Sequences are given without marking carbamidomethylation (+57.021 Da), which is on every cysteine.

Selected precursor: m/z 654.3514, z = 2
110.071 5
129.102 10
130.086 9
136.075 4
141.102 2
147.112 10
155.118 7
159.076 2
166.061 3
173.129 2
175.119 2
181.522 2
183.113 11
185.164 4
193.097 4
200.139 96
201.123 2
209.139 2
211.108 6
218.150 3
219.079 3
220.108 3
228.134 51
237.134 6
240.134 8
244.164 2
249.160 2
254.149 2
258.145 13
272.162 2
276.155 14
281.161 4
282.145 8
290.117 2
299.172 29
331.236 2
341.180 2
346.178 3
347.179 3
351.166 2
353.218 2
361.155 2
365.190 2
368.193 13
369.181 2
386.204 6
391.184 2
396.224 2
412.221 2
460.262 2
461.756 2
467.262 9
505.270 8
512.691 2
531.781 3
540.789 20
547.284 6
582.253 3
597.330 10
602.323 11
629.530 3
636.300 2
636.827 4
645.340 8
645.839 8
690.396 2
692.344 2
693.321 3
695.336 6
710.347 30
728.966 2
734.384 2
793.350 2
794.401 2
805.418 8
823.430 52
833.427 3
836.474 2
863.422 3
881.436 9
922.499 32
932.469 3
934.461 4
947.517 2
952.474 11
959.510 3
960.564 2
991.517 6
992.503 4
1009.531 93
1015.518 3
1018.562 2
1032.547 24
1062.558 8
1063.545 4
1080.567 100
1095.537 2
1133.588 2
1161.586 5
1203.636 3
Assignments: 147.112 y1 +K, 276.155 y2 +E, 391.184 y3 +D, 547.284 y4 +R, 710.347 y5 +Y, 823.430 y6 +I, 412.221 y6²⁺, 922.499 y7 +V, 461.756 y7²⁺, 1009.531 y8 +S, 505.270 y8²⁺, 1080.567 y9 +A, 540.789 y9²⁺, 597.330 y10²⁺ +L, 228.134 b2 +NL, 299.172 b3 +A, 386.204 b4 +S, 1032.547 b9, 1161.586 b10 +E, 129.102 y1-H2O, 130.086 y1-NH3, 258.145 y2-H2O, 693.321 y5-NH3, 805.418 y6-H2O, 991.517 y8-H2O, 992.503 y8-NH3, 1062.558 y9-H2O, 1063.545 y9-NH3, 531.781 y9-H2O²⁺, 211.108 b2-NH3, 281.161 b3-H2O, 282.145 b3-NH3, 368.193 b4-H2O, 369.181 b4-NH3, 467.262 b5-H2O, 1015.518 b9-NH3, 200.139 a2, 1133.588 a10, 645.340 parent-H2O²⁺, 645.839 parent-NH3²⁺, 159.076 int AS, 254.149 int LAS-H2O, 272.162 int LAS, 136.075 immonium Y
Possible identities:
1. NLASVIYRDEK 0.99
Modified residues: none
Formula: C57H94N16O19
Theoretical neutral mass: 1306.6881 Da
Error: +0.1 ppm
Explained intensity: 80%
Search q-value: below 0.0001
Protein match: Protein hhl1 (KIW84_052824, A0A9D4WT78)
Residues: 130-140
Organism: Pisum sativum
Observed mass: 1306.688 Da

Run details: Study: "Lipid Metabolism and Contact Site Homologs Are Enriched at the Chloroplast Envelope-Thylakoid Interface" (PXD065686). The biological material was derived from Lathyrus oleraceus. Experimental condition: material: chloroplast membrane fraction; extract: sucrose gradient membrane fraction, in-gel tryptic digest. The proteins had been digested by trypsin. What were the spectra measured on? Orbitrap Eclipse.